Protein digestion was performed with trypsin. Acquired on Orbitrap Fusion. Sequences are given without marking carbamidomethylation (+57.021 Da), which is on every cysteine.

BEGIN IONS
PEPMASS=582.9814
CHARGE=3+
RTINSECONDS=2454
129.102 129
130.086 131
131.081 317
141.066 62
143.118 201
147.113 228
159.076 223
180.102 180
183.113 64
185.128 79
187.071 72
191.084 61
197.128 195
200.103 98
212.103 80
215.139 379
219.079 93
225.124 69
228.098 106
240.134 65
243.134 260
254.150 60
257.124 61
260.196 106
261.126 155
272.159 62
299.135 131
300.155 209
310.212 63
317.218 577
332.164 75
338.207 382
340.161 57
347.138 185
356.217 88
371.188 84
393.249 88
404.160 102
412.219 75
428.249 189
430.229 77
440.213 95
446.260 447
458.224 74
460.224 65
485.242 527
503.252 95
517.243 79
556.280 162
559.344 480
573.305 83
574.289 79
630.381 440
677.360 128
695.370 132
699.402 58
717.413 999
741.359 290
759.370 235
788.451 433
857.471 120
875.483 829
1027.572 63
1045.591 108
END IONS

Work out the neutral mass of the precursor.
1745.922 Da, which is the difference m/z − 1.00728 multiplied by 3.

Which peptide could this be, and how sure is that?
ELLM[Oxidation]AQGLSASALEGLK 99%

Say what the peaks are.
y1 +K = 147.113, y2 +L = 260.196, y3 +G = 317.218, y4 +E = 446.260, y5 +L = 559.344, y6 +A = 630.381, y7 +S = 717.413, y8 +A = 788.451, y9 +S = 875.483, y11 +GL = 1045.591, b2 +EL = 243.134, b3 +L = 356.217, b4 +M[Oxidation] = 503.252, b5 +A = 574.289, b7 +QG = 759.370, y1-H2O = 129.102, y1-NH3 = 130.086, y4-H2O = 428.249, y7-H2O = 699.402, y9-H2O = 857.471, y11-H2O = 1027.572, b2-H2O = 225.124, b3-H2O = 338.207, b4-H2O = 485.242, b5-H2O = 556.280, b7-CH4SO = 695.370, b7-H2O = 741.359, a2 = 215.139, int(SA-CO) = 131.081, int(SA-H2O) = 141.066, int(SA) = 159.076, int(AL) = 185.128, int(EG) = 187.071, int(M[Oxidation]A-CO) = 191.084, int(AQ) = 200.103, int(M[Oxidation]A) = 219.079, int(LSA-H2O) = 254.150, int(AQG) = 257.124, int(LM[Oxidation]) = 261.126, int(LSA) = 272.159, int(LEG) = 300.155, int(LM[Oxidation]A) = 332.164, int(M[Oxidation]AQ) = 347.138, int(M[Oxidation]AQG) = 404.160, int(LM[Oxidation]AQ) = 460.224

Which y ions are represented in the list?
y1, y2, y3, y4, y5, y6, y7, y8, y9 and y11.

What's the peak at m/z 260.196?
The peak at m/z 260.196 belongs to y2, i.e. the last 2 residues (LK), charge 1+.

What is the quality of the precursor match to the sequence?
m/z (calc) = 582.9817; error = -0.6 ppm.

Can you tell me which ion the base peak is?
Ion y7 is the peak at m/z 717.413: the last 7 residues (SALEGLK), charge 1+.